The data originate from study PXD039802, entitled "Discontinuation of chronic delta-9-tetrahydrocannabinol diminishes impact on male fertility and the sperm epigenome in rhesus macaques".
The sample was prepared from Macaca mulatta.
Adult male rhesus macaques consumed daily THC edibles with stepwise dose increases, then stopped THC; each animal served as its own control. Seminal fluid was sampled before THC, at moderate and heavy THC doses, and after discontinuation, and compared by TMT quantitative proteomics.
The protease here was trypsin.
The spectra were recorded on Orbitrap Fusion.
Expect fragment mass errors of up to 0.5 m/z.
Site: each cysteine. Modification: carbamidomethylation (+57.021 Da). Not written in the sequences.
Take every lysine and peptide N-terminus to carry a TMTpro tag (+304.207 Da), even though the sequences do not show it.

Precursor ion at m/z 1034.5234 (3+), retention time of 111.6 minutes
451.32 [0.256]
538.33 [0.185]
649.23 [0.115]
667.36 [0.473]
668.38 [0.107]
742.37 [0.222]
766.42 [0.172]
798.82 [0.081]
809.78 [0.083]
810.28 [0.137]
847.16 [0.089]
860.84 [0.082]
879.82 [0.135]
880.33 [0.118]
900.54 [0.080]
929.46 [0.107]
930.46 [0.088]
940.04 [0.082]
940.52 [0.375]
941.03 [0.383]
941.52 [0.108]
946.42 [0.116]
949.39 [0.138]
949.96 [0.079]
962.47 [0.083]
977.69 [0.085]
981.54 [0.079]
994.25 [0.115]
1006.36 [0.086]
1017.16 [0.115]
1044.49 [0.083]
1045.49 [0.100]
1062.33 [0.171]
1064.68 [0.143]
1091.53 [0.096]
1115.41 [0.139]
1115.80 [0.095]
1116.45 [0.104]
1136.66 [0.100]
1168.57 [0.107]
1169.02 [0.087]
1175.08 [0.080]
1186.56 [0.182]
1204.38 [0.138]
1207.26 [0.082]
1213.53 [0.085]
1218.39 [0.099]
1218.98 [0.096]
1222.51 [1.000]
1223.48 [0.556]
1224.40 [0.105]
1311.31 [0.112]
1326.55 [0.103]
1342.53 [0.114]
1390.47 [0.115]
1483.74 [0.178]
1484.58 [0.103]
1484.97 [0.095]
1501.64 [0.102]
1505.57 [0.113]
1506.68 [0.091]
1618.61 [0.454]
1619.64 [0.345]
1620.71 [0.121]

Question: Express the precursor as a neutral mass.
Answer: 3100.548 Da [(m/z − 1.00728) × 3].

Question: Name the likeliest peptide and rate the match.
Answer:
- AEVENDEMPADLPSLAADYVESK, 0.99

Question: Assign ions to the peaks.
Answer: 451.32 = y1; 538.33 = y2; 667.36 = y3; 668.38 = y3 isotope; 742.37 = y11++; 766.42 = y4; 798.82 = y12++; 809.78 = b12++; 929.46 = y5; 940.52 = y15++; 949.39 = b15-H2O++; 962.47 = b6; 994.25 = b16++; 1044.49 = y6; 1091.53 = b7; 1115.41 = y7; 1169.02 = b19++; 1186.56 = y8; 1222.51 = b8; 1223.48 = b8 isotope; 1326.55 = b22++; 1390.47 = b10; 1483.74 = y11; 1484.58 = y11 isotope; 1505.57 = b11; 1506.68 = b11 isotope; 1618.61 = b12; 1619.64 = b12 isotope

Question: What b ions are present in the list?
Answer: b6, b7, b8, b10, b11, b12, b16, b19 and b22.

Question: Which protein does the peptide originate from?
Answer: Albumin (ALB, Q28522), residues 307 to 329 (not unique: other genes encoding it, 1).

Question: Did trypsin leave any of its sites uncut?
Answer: Zero.

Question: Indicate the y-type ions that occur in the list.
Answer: y1, y2, y3, y4, y5, y6, y7, y8, y11, y12 and y15.